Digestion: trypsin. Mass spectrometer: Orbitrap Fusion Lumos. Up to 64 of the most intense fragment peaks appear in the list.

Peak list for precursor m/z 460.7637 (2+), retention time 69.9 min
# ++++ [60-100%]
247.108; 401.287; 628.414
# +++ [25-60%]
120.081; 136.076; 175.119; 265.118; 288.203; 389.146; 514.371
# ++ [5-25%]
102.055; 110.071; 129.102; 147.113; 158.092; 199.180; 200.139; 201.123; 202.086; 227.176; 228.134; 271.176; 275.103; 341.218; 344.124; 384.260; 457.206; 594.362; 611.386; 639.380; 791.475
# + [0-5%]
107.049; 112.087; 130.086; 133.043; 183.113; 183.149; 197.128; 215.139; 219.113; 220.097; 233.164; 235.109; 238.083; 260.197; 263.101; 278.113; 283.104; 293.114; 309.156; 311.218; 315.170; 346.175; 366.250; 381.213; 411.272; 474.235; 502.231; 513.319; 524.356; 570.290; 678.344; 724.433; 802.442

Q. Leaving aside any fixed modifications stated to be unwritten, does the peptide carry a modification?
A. The answer is no.

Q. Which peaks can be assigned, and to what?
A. 102.055 a1+; 112.087 immonium R-NH3; 136.076 immonium Y; 158.092 y1-NH3+; 175.119 y1+; 199.180 int. LL-CO; 200.139 int. NL-CO; 227.176 int. LL; 228.134 int. NL; 265.118 a2+; 271.176 y2-NH3+; 275.103 b2-H2O+; 278.113 int. YN; 288.203 y2+; 293.114 b2+; 341.218 int. NLL; 384.260 y3-NH3+; 389.146 b3-H2O+; 401.287 y3+; 502.231 b4-H2O+; 514.371 y4+; 611.386 y5-NH3+; 628.414 y5+; 791.475 y6+

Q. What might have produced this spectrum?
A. EYNLLIR
Reliability: 99%

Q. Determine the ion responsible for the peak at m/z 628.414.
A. m/z 628.414 is assigned as y5+, that is, the last 5 residues (NLLIR), charge 1+.

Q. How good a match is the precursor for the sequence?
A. With a calculated m/z of 460.7636, the error comes to +0.1 ppm.